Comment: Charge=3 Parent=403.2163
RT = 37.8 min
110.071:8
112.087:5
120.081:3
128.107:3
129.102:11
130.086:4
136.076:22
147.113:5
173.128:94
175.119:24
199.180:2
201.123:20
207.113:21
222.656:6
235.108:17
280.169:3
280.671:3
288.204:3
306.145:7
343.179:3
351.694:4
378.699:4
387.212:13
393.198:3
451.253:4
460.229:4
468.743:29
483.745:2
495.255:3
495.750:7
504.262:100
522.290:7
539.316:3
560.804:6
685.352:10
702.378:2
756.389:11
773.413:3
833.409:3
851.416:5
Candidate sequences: {"SLAYAYAHRR": "99%"}
PTMs: none
Chemical formula: C54H82N18O14
Error: +1.1 ppm
Explained intensity: 88%
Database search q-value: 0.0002
Residues the ladder does not order: A7-R9
Fragment assignments: imm. H = 110.07 | imm. R-NH3 = 112.09 | imm. Y = 136.08 | a2+ = 173.13 | y1+ = 175.12 | b2+ = 201.12 | AY-CO internal = 207.11 | AY internal = 235.11 | AYA internal = 306.15 | y5-NH3++ = 343.18 | y5++ = 351.69 | y6-NH3++ = 378.70 | y6++ = 387.21 | y3-NH3+ = 451.25 | y7-NH3++ = 460.23 | y7++ = 468.74 | y8-NH3++ = 495.75 | y8++ = 504.26 | y4-NH3+ = 522.29 | y4+ = 539.32 | y9++ = 560.80 | y5-NH3+ = 685.35 | y5+ = 702.38 | y6-NH3+ = 756.39 | y6+ = 773.41

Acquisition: Digest: trypsin. Recorded with HCD fragmentation (instrument: Orbitrap Exploris 480).